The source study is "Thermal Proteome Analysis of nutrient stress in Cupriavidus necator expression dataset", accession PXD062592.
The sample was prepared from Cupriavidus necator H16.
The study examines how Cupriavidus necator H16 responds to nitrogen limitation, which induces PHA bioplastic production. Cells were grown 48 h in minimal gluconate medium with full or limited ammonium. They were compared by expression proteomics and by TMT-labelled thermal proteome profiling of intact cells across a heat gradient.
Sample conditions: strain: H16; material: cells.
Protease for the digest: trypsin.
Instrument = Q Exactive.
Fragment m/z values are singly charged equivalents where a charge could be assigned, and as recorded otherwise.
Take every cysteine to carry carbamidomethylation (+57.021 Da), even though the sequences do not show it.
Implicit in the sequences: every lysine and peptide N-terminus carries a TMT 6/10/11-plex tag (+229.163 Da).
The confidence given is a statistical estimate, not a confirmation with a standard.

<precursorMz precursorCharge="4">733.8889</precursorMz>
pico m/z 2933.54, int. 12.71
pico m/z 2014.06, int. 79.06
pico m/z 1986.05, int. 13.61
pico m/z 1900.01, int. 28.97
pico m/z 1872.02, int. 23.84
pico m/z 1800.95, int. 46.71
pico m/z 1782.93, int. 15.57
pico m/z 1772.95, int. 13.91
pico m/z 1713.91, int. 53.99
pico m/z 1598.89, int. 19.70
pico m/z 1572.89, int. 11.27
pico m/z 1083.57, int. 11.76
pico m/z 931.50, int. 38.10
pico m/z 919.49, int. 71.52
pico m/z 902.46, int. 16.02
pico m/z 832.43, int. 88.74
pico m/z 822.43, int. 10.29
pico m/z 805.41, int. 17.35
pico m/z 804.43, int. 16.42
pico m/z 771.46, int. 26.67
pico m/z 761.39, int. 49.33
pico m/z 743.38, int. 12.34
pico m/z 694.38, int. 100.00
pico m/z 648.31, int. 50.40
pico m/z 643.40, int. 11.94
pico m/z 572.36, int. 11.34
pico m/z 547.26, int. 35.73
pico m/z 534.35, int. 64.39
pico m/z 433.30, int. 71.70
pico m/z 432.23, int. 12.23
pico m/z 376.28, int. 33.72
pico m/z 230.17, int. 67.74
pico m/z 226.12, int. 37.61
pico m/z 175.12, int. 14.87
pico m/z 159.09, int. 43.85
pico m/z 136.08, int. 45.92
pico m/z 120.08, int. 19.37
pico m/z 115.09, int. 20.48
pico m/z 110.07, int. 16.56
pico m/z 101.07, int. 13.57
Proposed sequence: SDDTIAVYFKDSVNPQCTGK, 99%
Monoisotopic mass: 2931.5257 Da
Error: +0.3 ppm
Intensity explained: 87%
Bonds covered: 16 of 19
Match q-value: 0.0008
Neutral mass: 2931.526 Da
Residues whose order the peaks leave open: S1-D2, Y8-K10
Annotation:
101.07,immonium Q
120.08,immonium F
136.08,immonium Y
226.12,internal-PQ
230.17,intact tag
376.28,y1
432.23,b2
433.30,y2
534.35,y3
547.26,b3
648.31,b4
694.38,y4
743.38,b5-H2O
761.39,b5
804.43,y5-H2O
805.41,y5-NH3
822.43,y5
832.43,b6
902.46,y6-NH3
919.49,y6
931.50,b7
1598.89,b10
1713.91,b11
1772.95,a12
1782.93,b12-H2O
1800.95,b12
1872.02,a13
1900.01,b13
1986.05,a14
2014.06,b14